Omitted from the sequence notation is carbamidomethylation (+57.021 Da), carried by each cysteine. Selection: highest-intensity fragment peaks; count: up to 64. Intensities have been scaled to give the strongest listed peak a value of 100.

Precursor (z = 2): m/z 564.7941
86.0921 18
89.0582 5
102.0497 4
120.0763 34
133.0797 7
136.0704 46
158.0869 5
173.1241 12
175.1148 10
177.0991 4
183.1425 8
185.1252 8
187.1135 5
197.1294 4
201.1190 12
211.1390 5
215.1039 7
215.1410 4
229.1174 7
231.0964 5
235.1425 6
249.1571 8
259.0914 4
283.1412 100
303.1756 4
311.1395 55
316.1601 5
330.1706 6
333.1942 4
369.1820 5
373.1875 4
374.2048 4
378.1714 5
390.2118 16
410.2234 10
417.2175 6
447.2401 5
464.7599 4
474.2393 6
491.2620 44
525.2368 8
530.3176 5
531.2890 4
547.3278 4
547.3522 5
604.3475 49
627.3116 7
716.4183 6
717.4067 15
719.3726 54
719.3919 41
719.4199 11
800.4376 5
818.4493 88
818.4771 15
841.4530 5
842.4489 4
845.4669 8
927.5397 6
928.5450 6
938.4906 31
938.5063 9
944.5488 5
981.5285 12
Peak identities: 333.1942 -> y3 +TGR, 390.2118 -> y4 +G, 491.2620 -> y5 +T, 604.3475 -> y6 +I, 719.3726 -> y7 +D, 818.4493 -> y8 +V, 311.1395 -> b2 +FY, 525.2368 -> b4 +VD, 316.1601 -> y3-NH3, 373.1875 -> y4-NH3, 474.2393 -> y5-NH3, 800.4376 -> y8-H2O, 283.1412 -> a2, 197.1294 -> int(IT-H2O), 215.1039 -> int(VD), 215.1410 -> int(IT), 330.1706 -> int(DIT), 378.1714 -> int(YVD)
Shortlist:
#1 FYVDITGTGR, 99%
Formula: C51H77N13O16
Theoretical neutral mass: 1127.5611 Da
Error: +11.1 ppm
Explained intensity: 51%
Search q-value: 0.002
Precursor neutral mass: 1127.574 Da

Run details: Organism(s): Schistosoma haematobium. The sample: run type: fraction series; strain: Egyptian strain; extract: OFFGEL fraction, trypsin digest; fraction: 10. The digest was prepared with trypsin. Data acquired on TripleTOF 5600.